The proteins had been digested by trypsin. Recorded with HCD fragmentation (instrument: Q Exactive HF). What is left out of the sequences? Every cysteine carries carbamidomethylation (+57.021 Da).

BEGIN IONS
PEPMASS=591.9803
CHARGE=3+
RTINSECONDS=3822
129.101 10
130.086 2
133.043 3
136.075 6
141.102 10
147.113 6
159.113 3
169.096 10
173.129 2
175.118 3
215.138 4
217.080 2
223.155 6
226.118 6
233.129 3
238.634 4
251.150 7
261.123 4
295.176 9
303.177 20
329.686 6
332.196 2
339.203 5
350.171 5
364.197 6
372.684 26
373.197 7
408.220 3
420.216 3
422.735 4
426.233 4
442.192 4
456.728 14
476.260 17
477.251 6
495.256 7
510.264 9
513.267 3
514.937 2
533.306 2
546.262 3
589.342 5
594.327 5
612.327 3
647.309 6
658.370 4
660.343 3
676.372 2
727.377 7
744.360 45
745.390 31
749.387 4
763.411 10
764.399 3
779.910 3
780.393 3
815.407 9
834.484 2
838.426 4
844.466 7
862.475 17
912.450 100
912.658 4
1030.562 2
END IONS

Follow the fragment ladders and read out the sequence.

The precursor has m/z 591.9803 and charge 3+, which gives a neutral mass of 1772.919 Da.

We read the y series from the C-terminus, starting from water plus a proton (19.018):
y1 175.118: +156.100 = R
y2 303.177: +128.059 = Q
y4 546.262: +243.085 = possibly D + Q, or E + N, or G + W
y5 647.309: +101.047 = T
y6 744.360: +97.051 = P
y7 815.407: +71.047 = A
y8 912.450: +97.043 = P
Last y ion to MH+: 861.48 = unidentified residues

b ladder as read from the N-terminus, with a proton (1.007) as the base:
b2 251.150: +250.143 = possibly H + L/I
b4 476.260: +225.110 = possibly P + Q
b5 589.342: +113.082 = L/I
b6 676.372: +87.030 = S
b7 763.411: +87.039 = S
b8 862.475: +99.064 = V
b10 1030.562: +168.087 = possibly A + P

These singly charged ions give only part of the sequence: {250.143}{225.110}LSSVPAPT{243.085}QR. Mass does not tell L from I, so L stands for either.

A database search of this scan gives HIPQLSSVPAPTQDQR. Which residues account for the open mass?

250.143 = HI (calculated 250.143)
225.110 = PQ (calculated 225.111)
243.085 = QD (calculated 243.086)
Peptide mass: 1772.917 Da (calculated).

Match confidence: high
What each peak is:
| m/z | ion |
|---|---|
| 141.102 | internal PA-CO |
| 169.096 | internal PA |
| 175.118 | y1 |
| 223.155 | a2 |
| 226.118 | internal PQ |
| 238.634 | b4^2 |
| 251.150 | b2 |
| 295.176 | b5^2 |
| 303.177 | y2 |
| 329.686 | b6-H2O^2 |
| 339.203 | internal IPQ |
| 372.684 | y6^2 |
| 422.735 | b8-H2O^2 |
| 426.233 | internal PQLS |
| 442.192 | internal PTQD |
| 456.728 | y8^2 |
| 476.260 | b4 |
| 495.256 | internal PAPTQ |
| 513.267 | internal PQLSS |
| 546.262 | y4 |
| 589.342 | b5 |
| 647.309 | y5 |
| 658.370 | b6-H2O |
| 676.372 | b6 |
| 727.377 | b14-H2O^2 |
| 744.360 | y6 |
| 745.390 | b7-H2O |
| 763.411 | b7 |
| 815.407 | y7 |
| 834.484 | a8 |
| 844.466 | b8-H2O |
| 862.475 | b8 |
| 912.450 | y8 |
| 1030.562 | b10 |